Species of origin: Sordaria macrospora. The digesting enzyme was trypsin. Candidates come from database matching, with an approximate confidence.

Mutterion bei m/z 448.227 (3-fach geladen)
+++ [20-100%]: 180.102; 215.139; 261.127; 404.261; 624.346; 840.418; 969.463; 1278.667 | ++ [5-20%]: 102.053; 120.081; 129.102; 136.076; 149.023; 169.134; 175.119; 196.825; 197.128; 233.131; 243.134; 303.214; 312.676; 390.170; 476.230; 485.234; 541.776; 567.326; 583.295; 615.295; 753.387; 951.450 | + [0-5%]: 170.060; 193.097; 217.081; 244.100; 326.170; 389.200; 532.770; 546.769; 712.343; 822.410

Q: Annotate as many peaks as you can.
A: 175.119 [y1 +R], 303.214 [y2 +K], 404.261 [y3 +T], 567.326 [y4 +Y], 624.346 [y5 +G], 312.676 [y5²⁺], 753.387 [y6 +E], 840.418 [y7 +S], 969.463 [y8 +E], 485.234 [y8²⁺], 541.776 [y9²⁺ +L], 615.295 [y10²⁺ +M(ox)], 261.127 [b2 +LM(ox)], 822.410 [y7-H2O], 951.450 [y8-H2O], 476.230 [y8-H2O²⁺], 532.770 [y9-H2O²⁺], 583.295 [y10-CH4SO²⁺], 197.128 [b2-CH4SO], 233.131 [a2], 215.139 [int. LE-CO], 217.081 [int. ES], 243.134 [int. LE], 390.170 [int. M(ox)LE], 136.076 [imm Y]

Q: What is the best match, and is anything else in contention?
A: LM(ox)LESEGYTKR, confident, 99%

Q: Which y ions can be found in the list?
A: y1, y2, y3, y4, y5, y6, y7, y8, y9 and y10.

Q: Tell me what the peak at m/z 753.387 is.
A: The ion y6 gives the peak at m/z 753.387; it corresponds to the last 6 residues (EGYTKR), charge 1+.

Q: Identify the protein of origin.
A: CRAL-TRIO domain-containing protein (SMACR_03703, A0A8S9A4I2), residues 40 to 50.